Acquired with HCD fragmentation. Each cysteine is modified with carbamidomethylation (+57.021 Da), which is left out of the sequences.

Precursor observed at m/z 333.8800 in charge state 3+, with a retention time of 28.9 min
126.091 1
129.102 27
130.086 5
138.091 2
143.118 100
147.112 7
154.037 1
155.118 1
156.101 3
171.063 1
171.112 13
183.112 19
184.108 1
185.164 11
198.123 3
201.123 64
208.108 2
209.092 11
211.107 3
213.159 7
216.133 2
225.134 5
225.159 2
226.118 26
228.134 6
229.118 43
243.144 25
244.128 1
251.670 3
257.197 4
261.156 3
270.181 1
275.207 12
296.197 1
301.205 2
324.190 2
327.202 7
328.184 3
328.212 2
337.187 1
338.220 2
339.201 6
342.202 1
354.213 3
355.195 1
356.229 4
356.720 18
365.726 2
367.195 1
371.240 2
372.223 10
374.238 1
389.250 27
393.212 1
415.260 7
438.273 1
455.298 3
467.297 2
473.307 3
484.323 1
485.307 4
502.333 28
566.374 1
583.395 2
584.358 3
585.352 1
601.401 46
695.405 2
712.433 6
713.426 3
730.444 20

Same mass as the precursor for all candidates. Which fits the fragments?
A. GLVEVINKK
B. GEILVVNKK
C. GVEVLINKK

A, i.e. GLVEVINKK.

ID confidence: very likely
Assigned peaks: [(129.10, "y1-H2O"), (130.09, "y1-NH3"), (143.12, "a2"), (147.11, "y1"), (171.11, "b2"), (185.16, "int LV-CO"), (201.12, "int VE-CO"), (211.11, "int VE-H2O"), (213.16, "int LV"), (228.13, "int IN"), (229.12, "int VE"), (243.14, "int NK"), (251.67, "y4++"), (257.20, "y2-H2O"), (270.18, "b3"), (275.21, "y2"), (301.21, "y5++"), (324.19, "int LVE-H2O"), (327.20, "int VIN"), (328.18, "int VEV"), (342.20, "int LVE"), (356.23, "int INK"), (356.72, "y6-H2O++"), (365.73, "y6++"), (371.24, "y3-H2O"), (372.22, "y3-NH3"), (389.25, "y3"), (415.26, "y7++"), (455.30, "int VINK"), (484.32, "y4-H2O"), (485.31, "y4-NH3"), (502.33, "y4"), (601.40, "y5"), (712.43, "y6-H2O"), (730.44, "y6")]